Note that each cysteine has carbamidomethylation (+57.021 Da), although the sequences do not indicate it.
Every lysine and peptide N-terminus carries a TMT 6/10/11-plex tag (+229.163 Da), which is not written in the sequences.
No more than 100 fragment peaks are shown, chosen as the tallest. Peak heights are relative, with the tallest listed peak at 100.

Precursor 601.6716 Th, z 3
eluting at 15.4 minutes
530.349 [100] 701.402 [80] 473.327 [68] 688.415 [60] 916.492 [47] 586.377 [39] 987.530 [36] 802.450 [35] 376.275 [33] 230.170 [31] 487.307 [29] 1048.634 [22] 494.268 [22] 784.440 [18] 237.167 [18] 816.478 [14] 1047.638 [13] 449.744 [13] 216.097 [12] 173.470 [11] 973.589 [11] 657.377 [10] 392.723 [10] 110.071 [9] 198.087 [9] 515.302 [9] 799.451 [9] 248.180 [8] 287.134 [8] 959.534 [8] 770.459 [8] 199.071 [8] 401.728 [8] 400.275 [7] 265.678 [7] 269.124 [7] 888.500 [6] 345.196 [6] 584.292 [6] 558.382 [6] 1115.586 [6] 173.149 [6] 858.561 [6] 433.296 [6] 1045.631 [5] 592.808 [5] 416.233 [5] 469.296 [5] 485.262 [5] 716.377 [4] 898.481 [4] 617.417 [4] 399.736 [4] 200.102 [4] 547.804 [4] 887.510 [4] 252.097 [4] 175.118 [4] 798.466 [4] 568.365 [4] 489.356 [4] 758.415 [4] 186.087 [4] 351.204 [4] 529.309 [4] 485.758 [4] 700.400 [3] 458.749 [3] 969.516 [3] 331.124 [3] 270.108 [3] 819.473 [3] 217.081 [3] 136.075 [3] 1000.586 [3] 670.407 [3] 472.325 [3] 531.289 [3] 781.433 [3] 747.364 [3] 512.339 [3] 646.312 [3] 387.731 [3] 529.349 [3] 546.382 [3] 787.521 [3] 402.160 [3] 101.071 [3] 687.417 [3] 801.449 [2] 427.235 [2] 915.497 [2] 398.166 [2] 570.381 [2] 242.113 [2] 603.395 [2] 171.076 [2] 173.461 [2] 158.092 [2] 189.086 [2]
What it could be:
- GLSVDTNAQSAGPK [secure]
Formula: C71[13C]8H133N19[15N]2O26; Backbone bonds with an ion: 11 of 13; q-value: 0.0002; Source protein: Chromatin assembly factor 1-like protein (CTHT_0059200, G0SD74); Position in protein: 462-475; Species: Chaetomium thermophilum; Observed mass: 1801.993 Da; Order not shown by the fragments: G1-L2, S10-A11
Annotated peaks: 530.35 = y3 | 701.40 = b5 | 473.33 = y2 | 688.42 = y5 | 916.49 = b7 | 586.38 = b4 | 987.53 = b8 | 802.45 = b6 | 376.28 = y1 | 230.17 = tag ion | 487.31 = b3 | 784.44 = b6-H2O | 237.17 = y2++ | 816.48 = y6 | 216.10 = internal TN | 198.09 = internal TN-H2O | 799.45 = y6-NH3 | 287.13 = internal TNA | 959.53 = a8 | 199.07 = internal DT-H2O | 400.28 = b2 | 265.68 = y3++ | 269.12 = internal TNA-H2O | 888.50 = a7 | 558.38 = a4 | 1115.59 = b9 | 469.30 = b3-H2O | 898.48 = b7-H2O | 399.74 = y6-H2O++ | 200.10 = internal AQ | 887.51 = y7 | 798.47 = y6-H2O | 568.37 = b4-H2O | 186.09 = internal NA | 969.52 = b8-H2O | 331.12 = internal DTN | 217.08 = internal DT | 670.41 = y5-H2O | 512.34 = y3-H2O | 402.16 = internal DTNA | 101.07 = Imm-Q | 158.09 = internal NA-CO | 189.09 = internal DT-CO

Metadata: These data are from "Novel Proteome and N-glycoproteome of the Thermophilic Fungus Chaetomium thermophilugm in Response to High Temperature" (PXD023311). This one is from Thermochaetoides thermophila. Digestion enzyme: trypsin. Spectra from Q Exactive Plus, fragmentation method HCD.